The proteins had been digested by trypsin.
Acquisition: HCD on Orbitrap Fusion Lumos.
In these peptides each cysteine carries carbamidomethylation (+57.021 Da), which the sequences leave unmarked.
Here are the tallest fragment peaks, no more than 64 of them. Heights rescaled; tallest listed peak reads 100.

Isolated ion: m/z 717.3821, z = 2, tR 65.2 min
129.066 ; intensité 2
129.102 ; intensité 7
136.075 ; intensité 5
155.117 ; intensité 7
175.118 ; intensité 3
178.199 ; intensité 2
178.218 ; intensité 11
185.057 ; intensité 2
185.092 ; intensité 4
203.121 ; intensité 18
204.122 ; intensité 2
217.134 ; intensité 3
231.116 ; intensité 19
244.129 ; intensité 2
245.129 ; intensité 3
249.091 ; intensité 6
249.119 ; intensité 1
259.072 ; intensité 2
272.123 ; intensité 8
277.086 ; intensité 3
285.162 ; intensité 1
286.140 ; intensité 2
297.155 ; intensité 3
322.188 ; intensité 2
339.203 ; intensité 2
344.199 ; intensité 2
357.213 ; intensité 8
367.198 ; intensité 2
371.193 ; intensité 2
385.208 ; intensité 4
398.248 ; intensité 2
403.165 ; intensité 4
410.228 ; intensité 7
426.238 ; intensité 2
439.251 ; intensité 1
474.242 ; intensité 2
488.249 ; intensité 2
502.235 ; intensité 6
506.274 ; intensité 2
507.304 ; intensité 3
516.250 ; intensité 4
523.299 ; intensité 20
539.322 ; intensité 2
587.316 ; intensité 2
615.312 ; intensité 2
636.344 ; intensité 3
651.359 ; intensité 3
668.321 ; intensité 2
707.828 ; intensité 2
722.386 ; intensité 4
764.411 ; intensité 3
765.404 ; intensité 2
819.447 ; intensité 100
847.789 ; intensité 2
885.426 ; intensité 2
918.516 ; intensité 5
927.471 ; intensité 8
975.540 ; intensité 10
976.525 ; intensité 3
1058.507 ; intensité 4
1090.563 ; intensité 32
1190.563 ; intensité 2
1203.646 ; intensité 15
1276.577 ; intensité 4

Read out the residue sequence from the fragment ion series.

A precursor at m/z 717.3821 with charge 2+ means a neutral mass of 1432.750 Da.

The y ladder begins at 19.018 (water plus a proton) and is read from the C-terminus:
y1 175.118: +156.100 = R
y ion 426.238: +251.120 = possibly H + N
y ion 523.299: +97.061 = P
y ion 651.359: +128.060 = Q
y ion 722.386: +71.027 = A
y ion 819.447: +97.061 = P
y ion 918.516: +99.069 = V
y ion 975.540: +57.024 = G
y ion 1090.563: +115.023 = maybe D
y ion 1203.646: +113.083 = L/I
Step from the final y ion to the whole peptide (MH+): 230.11 = possibly M + V

b series, read from the N-terminus, starting from a proton (1.007):
b2 231.116: +230.109 = possibly E + T, or M + V
b3 344.199: +113.083 = L/I
b5 516.250: +172.051 = possibly D + G
b6 615.312: +99.062 = V

Sequence with mass gaps: <230.109>L<115.023>GVPAQP<251.120>R. I and L are not distinguished.

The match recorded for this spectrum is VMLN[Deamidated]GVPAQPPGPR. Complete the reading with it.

VM accounts for the 230.109 gap (calc. 230.109).
N[Deamidated] accounts for the 115.023 gap (calc. 115.027).
PGP accounts for the 251.120 gap (calc. 251.127).
The whole peptide comes to 1432.750 Da, against 1432.750 measured.

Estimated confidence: 99%
Fragment annotation:
175.118,y1+
203.121,a2+
204.122,a2+ iso1
231.116,b2+
272.123,int. N[Deamidated]GV
286.140,int. LN[Deamidated]G
297.155,int. PAQ
344.199,b3+
385.208,int. LN[Deamidated]GV
410.228,y8++
426.238,y4+
506.274,y5-NH3+
516.250,b5+
523.299,y5+
615.312,b6+
651.359,y6+
722.386,y7+
765.404,b8-H2O+
819.447,y8+
918.516,y9+
975.540,y10+
1090.563,y11+
1203.646,y12+